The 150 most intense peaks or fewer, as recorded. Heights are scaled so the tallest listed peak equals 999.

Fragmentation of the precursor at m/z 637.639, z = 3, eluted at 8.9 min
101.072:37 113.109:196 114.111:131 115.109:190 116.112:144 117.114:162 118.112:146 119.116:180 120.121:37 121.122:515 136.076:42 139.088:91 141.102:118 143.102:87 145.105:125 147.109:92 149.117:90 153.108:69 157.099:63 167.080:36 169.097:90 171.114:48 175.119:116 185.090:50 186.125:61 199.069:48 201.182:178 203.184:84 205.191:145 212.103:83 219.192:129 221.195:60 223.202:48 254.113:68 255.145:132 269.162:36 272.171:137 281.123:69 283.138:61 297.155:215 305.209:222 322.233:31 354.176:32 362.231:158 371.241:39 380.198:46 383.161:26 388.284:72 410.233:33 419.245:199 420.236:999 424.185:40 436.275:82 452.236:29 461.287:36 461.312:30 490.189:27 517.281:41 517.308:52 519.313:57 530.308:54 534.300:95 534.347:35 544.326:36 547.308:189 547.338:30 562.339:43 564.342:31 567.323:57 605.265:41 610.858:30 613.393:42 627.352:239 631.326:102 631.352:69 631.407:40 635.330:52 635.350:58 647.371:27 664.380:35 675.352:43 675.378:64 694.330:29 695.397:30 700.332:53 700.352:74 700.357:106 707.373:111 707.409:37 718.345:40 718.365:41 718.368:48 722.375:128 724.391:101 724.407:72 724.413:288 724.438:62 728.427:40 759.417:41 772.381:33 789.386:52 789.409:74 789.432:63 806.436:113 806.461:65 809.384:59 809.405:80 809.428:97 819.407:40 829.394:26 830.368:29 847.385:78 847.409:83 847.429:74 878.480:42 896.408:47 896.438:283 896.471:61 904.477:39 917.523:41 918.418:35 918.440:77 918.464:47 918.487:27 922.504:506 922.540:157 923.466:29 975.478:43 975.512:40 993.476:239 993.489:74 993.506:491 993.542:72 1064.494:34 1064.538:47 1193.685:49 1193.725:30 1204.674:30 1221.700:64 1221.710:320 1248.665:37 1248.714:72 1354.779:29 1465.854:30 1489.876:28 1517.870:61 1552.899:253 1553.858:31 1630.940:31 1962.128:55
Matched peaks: 175.12 = y1 +R; 272.17 = y2 +P; 371.24 = y3 +V; 186.13 = y3++; 534.30 = y4 +Y; 635.35 = y5 +T; 722.38 = y6 +S; 809.41 = y7 +S; 896.44 = y8 +S; 993.51 = y9 +P; 1064.54 = y10 +A; 420.24 = b1 +[iTRAQ8plex]-D; 631.33 = b3 +PN; 718.37 = b4 +S; 847.41 = b5 +E; 918.44 = b6 +A; 255.15 = y2-NH3; 517.28 = y4-NH3; 975.48 = y9-H2O; 700.36 = b4-H2O; 829.39 = b5-H2O; 830.37 = b5-NH3; 819.41 = a5; 136.08 = imm(Y); 305.21 = whole tag; 113.11 = tag reporter; 114.11 = tag reporter; 115.11 = tag reporter; 116.11 = tag reporter; 117.11 = tag reporter; 118.11 = tag reporter; 119.12 = tag reporter; 120.12 = tag reporter; 121.12 = tag reporter
ID: [iTRAQ8plex]-DPNSEAPSSSTYVPR, probability 99%
PTMs: an iTRAQ 8-plex tag on the N-terminus
Elemental formula: C74[13C]7H127N22[15N]O30
Calculated monoisotopic mass: 1909.9324 Da
Matched intensity: 38%
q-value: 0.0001
Neutral mass: 1909.895 Da
Further peaks fit a co-eluting peptide: [iTRAQ8plex]-GGQQNK[iTRAQ8plex]PAQLPTK[iTRAQ8plex]PTPPGQAVR, charge 5, m/z 637.36; its peaks: 627.35 = y6; 724.41 = y7; 789.41 = b5; 922.50 = y9; 1221.71 = b6; 1552.90 = y12; 1630.94 = b10; 1962.13 = y16

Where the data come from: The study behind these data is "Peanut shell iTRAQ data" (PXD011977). Organism of origin: Arachis hypogaea. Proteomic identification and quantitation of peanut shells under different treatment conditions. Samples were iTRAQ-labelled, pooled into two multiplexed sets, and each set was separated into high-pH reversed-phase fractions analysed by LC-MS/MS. The sample: run type: fraction series; material: shell; extract: high-pH reversed-phase peptide fraction; itraq channels: mixed treatment conditions. Protease: trypsin. For these measurements the instrument was TripleTOF 5600.